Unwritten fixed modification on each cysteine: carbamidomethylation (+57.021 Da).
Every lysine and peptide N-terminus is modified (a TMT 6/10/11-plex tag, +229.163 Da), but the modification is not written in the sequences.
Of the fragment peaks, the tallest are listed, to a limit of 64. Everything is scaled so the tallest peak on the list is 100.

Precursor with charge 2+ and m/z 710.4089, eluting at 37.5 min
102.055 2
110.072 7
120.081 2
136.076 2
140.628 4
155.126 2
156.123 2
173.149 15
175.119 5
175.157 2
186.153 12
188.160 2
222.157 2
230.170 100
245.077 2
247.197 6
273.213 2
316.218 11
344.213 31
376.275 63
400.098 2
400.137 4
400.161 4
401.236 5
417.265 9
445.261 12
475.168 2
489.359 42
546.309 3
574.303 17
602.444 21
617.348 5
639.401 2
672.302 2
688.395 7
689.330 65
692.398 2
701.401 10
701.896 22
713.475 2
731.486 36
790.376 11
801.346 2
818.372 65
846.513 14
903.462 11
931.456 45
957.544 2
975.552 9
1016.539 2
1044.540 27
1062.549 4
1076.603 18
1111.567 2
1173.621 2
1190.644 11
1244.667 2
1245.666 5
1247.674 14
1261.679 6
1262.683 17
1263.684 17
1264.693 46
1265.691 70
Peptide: NTEDEILK, confident, 99%
Elemental formula: C56[13C]8H108N12[15N]2O21
From protein: Cell division cycle 5-like protein (Cdc5l, O08837)
Protein's organism: Rattus norvegicus
Order not fixed by the main ion series: none
Ions assigned:
| m/z | ion |
|---|---|
| 102.055 | E immonium |
| 230.170 | intact tag |
| 245.077 | internal ED |
| 316.218 | a1+ |
| 344.213 | b1+ |
| 376.275 | y1+ |
| 417.265 | a2+ |
| 445.261 | b2+ |
| 475.168 | internal TEDE |
| 489.359 | y2+ |
| 546.309 | a3+ |
| 574.303 | b3+ |
| 602.444 | y3+ |
| 672.302 | b4-NH3+ |
| 689.330 | b4+ |
| 701.401 | p-H2O++ |
| 701.896 | p-NH3++ |
| 713.475 | y4-H2O+ |
| 731.486 | y4+ |
| 790.376 | a5+ |
| 801.346 | b5-NH3+ |
| 818.372 | b5+ |
| 846.513 | y5+ |
| 903.462 | a6+ |
| 931.456 | b6+ |
| 957.544 | y6-H2O+ |
| 975.552 | y6+ |
| 1016.539 | a7+ |
| 1044.540 | b7+ |
| 1076.603 | y7+ |

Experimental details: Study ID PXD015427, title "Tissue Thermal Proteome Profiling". The specimen is from Rattus norvegicus. Heated tissue or blood lysates processed with modified SP3, trypsin digestion, TMT10 labelling; shotgun LC-MS/MS on Q Exactive and Orbitrap Fusion Lumos. Enzyme used for proteolysis: trypsin. The peptide ions were fragmented by HCD.